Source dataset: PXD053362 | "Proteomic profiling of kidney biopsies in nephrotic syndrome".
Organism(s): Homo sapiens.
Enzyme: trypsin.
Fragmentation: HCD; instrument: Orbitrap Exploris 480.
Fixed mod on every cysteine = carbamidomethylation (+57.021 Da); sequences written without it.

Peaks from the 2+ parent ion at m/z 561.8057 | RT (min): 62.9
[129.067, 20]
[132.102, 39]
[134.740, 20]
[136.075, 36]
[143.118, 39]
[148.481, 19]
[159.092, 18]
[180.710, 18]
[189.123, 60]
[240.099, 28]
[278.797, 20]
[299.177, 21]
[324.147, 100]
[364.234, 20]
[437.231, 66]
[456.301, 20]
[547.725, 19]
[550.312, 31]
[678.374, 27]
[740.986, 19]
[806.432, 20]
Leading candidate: WHLLQQQGL (0.99)
Molecular formula: C52H79N15O13 | Intensity explained: 58% | Bonds covered: 7 of 8 | Protein: Keratin, type II cytoskeletal 78 (KRT78, Q8N1N4) | Protein positions: 143-151 | Protein's organism: Homo sapiens | Precursor neutral mass: 1121.597 Da | Peptide ends: one end was not made by the enzyme | Order taken from the database: W1-H2
Fragment ions:
- b2, 324.147
- b3, 437.231
- y2, 189.123
- y1, 132.102
- b4, 550.312
- b5, 678.374
- b6, 806.432
- int(HLL), 364.234
- imm. W, 159.092